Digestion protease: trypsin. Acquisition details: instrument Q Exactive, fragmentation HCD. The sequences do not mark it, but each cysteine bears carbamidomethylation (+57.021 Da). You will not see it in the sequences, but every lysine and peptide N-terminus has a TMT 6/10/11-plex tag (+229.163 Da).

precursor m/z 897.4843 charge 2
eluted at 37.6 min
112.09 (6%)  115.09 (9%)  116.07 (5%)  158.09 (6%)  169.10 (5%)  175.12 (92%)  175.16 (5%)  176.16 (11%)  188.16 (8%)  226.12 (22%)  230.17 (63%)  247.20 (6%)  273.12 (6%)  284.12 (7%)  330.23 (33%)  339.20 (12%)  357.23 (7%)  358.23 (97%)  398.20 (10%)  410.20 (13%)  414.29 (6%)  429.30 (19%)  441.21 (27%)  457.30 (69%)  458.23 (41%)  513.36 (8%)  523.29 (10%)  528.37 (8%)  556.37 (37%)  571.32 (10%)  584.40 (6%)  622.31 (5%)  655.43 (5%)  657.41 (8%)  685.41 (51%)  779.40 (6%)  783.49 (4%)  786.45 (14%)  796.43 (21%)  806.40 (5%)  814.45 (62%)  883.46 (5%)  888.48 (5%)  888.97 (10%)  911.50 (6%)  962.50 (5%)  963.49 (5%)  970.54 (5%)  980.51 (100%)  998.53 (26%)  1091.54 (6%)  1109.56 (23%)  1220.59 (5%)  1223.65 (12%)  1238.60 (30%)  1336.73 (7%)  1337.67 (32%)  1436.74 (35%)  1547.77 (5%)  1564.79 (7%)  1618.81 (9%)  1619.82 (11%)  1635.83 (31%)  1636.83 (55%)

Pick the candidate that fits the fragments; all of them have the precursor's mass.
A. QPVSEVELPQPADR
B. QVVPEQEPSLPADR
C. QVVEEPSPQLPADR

Choice C, QVVEEPSPQLPADR. b and y ions with a match: 7 for A, 11 for B and 19 for C.

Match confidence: 0.99
Peak annotations:
112.09,R-NH3 immonium
158.09,y_1-NH3+
169.10,PA internal
175.12,y_1+
226.12,PQ internal
230.17,whole tag
273.12,y_2-NH3+
284.12,PAD internal
330.23,a_1+
339.20,PQL internal
358.23,b_1+
410.20,PSPQ internal
429.30,a_2+
441.21,y_4-NH3+
457.30,b_2+
458.23,y_4+
523.29,PSPQL internal
528.37,a_3+
556.37,b_3+
571.32,y_5+
622.31,PQLPAD internal
657.41,a_4+
685.41,b_4+
779.40,y_7-NH3+
786.45,a_5+
796.43,y_7+
814.45,b_5+
883.46,y_8+
888.48,precursor-H2O++
888.97,precursor-NH3++
911.50,b_6+
962.50,y_9-H2O+
963.49,y_9-NH3+
970.54,a_7+
980.51,y_9+
998.53,b_7+
1091.54,y_10-H2O+
1109.56,y_10+
1220.59,y_11-H2O+
1223.65,b_9+
1238.60,y_11+
1336.73,b_10+
1337.67,y_12+
1436.74,y_13+